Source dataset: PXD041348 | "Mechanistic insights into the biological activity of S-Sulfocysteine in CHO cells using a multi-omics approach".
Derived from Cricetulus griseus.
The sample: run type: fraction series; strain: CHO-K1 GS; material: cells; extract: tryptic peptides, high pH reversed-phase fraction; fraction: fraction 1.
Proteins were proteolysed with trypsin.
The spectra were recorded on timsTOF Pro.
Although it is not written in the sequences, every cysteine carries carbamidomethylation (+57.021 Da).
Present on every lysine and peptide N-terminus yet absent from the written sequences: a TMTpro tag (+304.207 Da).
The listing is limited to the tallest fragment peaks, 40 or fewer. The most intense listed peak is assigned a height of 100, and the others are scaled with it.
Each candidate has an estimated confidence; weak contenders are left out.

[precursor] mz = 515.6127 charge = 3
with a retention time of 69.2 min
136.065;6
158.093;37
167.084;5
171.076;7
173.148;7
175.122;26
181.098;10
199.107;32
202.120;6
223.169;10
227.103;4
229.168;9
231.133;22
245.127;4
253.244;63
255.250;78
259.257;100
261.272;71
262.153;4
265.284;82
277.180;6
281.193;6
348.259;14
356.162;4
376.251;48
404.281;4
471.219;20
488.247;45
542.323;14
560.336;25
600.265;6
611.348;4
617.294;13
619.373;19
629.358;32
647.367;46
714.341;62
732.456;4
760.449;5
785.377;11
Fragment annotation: 158.093 = y1-17 | 175.122 = y1 | 199.107 = internal PE-28 | 227.103 = internal PE | 245.127 = y2-17 | 262.153 = y2 | 348.259 = a1 | 376.251 = b1 | 471.219 = y4-17 | 488.247 = y4 | 542.323 = b3-18 | 560.336 = b3 | 600.265 = y5-17 | 617.294 = y5 | 619.373 = a4 | 629.358 = b4-18 | 647.367 = b4 | 714.341 = y6 | 732.456 = a5 | 760.449 = b5 | 785.377 = y7
Proposed sequence: APSSLAPEPESR (99%)
Mass error: -0.3 ppm; Backbone bonds with an ion: 9 of 11; Precursor neutral mass: 1543.816 Da; Stretches of unproven order: P2-S3, P9-E10